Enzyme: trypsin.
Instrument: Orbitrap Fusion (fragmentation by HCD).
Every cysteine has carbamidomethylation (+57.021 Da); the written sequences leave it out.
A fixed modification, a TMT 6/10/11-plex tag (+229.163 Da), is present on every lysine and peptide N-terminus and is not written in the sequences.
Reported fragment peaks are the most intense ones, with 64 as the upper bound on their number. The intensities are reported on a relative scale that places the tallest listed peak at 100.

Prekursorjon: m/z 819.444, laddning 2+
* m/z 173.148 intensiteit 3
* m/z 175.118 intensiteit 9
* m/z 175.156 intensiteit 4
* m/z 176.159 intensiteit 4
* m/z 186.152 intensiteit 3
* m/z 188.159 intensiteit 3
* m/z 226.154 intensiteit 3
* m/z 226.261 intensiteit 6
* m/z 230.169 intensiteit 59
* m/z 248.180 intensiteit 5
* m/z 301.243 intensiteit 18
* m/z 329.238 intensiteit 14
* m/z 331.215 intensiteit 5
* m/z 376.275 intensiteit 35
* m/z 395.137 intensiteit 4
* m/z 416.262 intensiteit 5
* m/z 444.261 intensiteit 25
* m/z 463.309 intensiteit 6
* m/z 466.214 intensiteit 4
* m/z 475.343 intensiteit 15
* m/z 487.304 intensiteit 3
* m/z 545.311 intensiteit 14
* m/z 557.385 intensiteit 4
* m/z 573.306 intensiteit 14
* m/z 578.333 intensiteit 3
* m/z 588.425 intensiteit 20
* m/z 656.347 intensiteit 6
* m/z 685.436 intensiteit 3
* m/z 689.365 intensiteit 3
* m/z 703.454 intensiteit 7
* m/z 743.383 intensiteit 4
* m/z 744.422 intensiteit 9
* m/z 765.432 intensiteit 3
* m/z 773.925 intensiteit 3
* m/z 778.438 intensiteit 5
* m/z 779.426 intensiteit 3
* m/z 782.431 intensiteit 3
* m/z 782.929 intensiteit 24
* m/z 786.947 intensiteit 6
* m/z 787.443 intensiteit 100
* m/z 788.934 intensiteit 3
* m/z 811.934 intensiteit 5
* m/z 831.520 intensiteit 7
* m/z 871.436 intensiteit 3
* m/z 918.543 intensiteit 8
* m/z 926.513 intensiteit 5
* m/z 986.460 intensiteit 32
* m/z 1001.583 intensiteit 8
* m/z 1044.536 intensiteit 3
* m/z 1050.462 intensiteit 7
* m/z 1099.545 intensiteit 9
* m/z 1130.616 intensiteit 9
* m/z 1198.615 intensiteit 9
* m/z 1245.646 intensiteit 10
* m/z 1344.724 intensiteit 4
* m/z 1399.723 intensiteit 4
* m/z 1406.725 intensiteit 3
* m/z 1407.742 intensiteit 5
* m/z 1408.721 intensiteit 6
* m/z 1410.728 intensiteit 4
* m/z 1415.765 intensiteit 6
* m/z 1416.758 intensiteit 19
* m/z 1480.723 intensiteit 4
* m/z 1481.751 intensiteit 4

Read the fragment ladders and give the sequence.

The precursor sits at m/z 819.444 with charge 2+, so the neutral mass is 1636.873 Da.

y series, C-terminal end first, starting from the mass of water plus a proton (19.018):
y1 376.275: +357.257 = K(+229.16)
y2 475.343: +99.068 = V
y3 588.425: +113.082 = L/I
y4 703.454: +115.029 = D
y5 831.520: +128.066 = Q
y6 918.543: +87.023 = S
Gap between the last y ion and the whole peptide (MH+): 719.34 = a gap, left open

For the b series, read from the N-terminus and start from a proton (1.007):
b1 329.238: +328.231 = V with the terminal +229.16
b2 444.261: +115.023 = D
b3 573.306: +129.045 = E
b(n) 1050.462: +477.156 = a gap, left open
MH+ minus water minus the last b ion: 569.41 = a gap, left open

b 573.306 plus y 918.543 differs from the neutral mass plus two protons by 147.04 = M(+15.99)

The match is VDEM(ox)SQDIVK (calculated mass 1636.875 Da). The ladders do not distinguish L from I.

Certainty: 99%
Fragment ions: 230.169 is cleaved tag, 301.243 is a1, 329.238 is b1, 376.275 is y1, 416.262 is y5++, 444.261 is b2, 475.343 is y2, 545.311 is a3, 573.306 is b3, 588.425 is y3, 656.347 is b4-CH4SO, 685.436 is y4-H2O, 703.454 is y4, 787.443 is precursor-CH4SO++, 831.520 is y5, 871.436 is b6-CH4SO, 918.543 is y6, 986.460 is b7-CH4SO, 1001.583 is y7-CH4SO, 1050.462 is b7, 1099.545 is b8-CH4SO, 1130.616 is y8-CH4SO, 1198.615 is b9-CH4SO, 1245.646 is y9-CH4SO